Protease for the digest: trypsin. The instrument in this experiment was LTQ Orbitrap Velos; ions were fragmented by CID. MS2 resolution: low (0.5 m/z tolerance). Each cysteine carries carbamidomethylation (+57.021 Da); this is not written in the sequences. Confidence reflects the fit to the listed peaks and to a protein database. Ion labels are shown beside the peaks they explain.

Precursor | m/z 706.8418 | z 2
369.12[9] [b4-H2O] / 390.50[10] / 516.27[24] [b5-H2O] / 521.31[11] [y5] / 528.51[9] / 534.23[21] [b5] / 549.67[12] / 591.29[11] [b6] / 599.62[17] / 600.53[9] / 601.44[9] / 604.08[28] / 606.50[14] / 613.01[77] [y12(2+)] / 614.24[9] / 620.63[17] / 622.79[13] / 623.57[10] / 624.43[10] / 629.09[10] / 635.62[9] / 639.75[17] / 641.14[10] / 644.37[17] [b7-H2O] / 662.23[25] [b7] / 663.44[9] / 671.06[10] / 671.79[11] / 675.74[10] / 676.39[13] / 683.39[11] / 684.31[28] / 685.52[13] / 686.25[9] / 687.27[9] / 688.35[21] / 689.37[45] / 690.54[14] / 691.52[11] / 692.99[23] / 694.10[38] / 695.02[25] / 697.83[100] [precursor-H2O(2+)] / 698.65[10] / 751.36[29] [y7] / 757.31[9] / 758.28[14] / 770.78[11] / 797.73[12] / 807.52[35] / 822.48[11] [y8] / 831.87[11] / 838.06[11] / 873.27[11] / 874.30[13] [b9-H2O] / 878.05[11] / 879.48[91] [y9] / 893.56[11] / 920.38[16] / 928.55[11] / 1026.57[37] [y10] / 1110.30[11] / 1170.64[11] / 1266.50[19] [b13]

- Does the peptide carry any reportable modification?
  No reportable modification.

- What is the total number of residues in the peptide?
  Length: 14 residues.

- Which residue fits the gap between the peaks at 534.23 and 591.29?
  A difference of 57.06 is observed; it matches glycine (G), residue mass 57.02.

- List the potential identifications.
  - MGPTFGAMVMSGVK - 0.99

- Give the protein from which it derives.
  Thiamine thiazole synthase (HYQ45_003378, A0A8I2ZVA5), residues 323 to 336 (not unique: other genes encoding it, 3).

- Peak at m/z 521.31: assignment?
  Identity of m/z 521.31: y5 - the last 5 residues (MSGVK), charge 1+.

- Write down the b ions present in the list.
  b5, b6, b7 and b13.